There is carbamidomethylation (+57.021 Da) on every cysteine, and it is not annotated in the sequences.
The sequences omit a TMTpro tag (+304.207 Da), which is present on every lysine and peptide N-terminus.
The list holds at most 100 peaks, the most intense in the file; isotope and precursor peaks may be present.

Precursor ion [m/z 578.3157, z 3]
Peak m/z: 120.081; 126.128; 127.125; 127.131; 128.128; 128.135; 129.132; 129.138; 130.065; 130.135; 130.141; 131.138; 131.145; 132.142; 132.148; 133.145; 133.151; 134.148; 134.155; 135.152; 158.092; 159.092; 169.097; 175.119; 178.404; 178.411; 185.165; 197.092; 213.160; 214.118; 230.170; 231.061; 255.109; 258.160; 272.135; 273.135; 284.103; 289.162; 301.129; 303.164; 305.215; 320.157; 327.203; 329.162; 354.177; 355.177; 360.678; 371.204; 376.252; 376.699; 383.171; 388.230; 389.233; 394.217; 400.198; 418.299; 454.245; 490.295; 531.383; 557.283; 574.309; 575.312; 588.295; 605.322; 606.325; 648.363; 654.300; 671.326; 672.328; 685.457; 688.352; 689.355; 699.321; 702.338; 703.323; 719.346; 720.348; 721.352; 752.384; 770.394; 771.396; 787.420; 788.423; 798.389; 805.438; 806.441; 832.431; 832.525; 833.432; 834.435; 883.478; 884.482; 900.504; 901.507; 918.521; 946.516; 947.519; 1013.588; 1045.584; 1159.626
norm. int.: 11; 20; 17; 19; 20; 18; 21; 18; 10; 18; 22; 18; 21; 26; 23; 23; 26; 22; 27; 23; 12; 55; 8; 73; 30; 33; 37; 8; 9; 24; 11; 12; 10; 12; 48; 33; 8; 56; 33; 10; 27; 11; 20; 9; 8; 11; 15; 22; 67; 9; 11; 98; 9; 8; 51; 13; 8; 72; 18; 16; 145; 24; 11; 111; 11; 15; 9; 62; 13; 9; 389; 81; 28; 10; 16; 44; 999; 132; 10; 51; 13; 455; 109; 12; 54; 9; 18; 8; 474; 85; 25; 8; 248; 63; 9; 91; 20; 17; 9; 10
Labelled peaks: {"126.128": "tag reporter", "127.125": "tag reporter", "127.131": "tag reporter", "128.128": "tag reporter", "128.135": "tag reporter", "129.132": "tag reporter", "129.138": "tag reporter", "130.135": "tag reporter", "130.141": "tag reporter", "131.138": "tag reporter", "131.145": "tag reporter", "132.142": "tag reporter", "132.148": "tag reporter", "133.145": "tag reporter", "133.151": "tag reporter", "134.148": "tag reporter", "134.155": "tag reporter", "135.152": "tag reporter", "158.092": "y1-NH3", "159.092": "immonium W", "175.119": "y1", "185.165": "IV-CO internal", "213.160": "IV internal", "214.118": "VN internal", "231.061": "DD internal", "272.135": "y2-NH3", "273.135": "NW-CO internal", "289.162": "y2", "301.129": "NW internal", "305.215": "tag ion", "327.203": "IVN internal", "371.204": "y3-NH3", "376.252": "b1", "388.230": "y3", "389.233": "y3 isotope", "394.217": "y6 2+", "400.198": "VNW internal", "490.295": "b2", "557.283": "y4-NH3", "574.309": "y4", "575.312": "y4 isotope", "588.295": "b3-NH3", "605.322": "b3", "606.325": "b3 isotope", "671.326": "y5-NH3", "672.328": "y5-NH3 isotope", "688.352": "y5", "689.355": "y5 isotope", "702.338": "b4-H2O", "703.323": "b4-NH3", "720.348": "b4", "721.352": "b4 isotope", "770.394": "y6-NH3", "771.396": "y6-NH3 isotope", "787.420": "y6", "788.423": "y6 isotope", "805.438": "a5", "806.441": "a5 isotope", "833.432": "b5", "834.435": "b5 isotope", "883.478": "y7-NH3", "884.482": "y7-NH3 isotope", "900.504": "y7", "901.507": "y7 isotope", "918.521": "a6", "946.516": "b6", "947.519": "b6 isotope", "1013.588": "y8", "1045.584": "b7", "1159.626": "b8"}
Call: ANDDIIVNWVNR 99%
Modifications: only the fixed ones
Theoretical neutral mass: 1731.9229 Da
Mass error: +1.4 ppm
Intensity explained: 92%
Bond coverage: 11 of 11
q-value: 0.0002
Protein match: Plastin-3 (PLS3, P13797)
Protein positions: 519-530
Organism: Homo sapiens
Precursor neutral mass: 1731.925 Da
Order taken from the database: none

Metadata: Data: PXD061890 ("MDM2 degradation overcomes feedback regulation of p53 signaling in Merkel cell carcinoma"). Origin (species): Homo sapiens. The enzyme used for digestion was trypsin. Spectra were acquired by HCD fragmentation; the instrument was Orbitrap Fusion Lumos.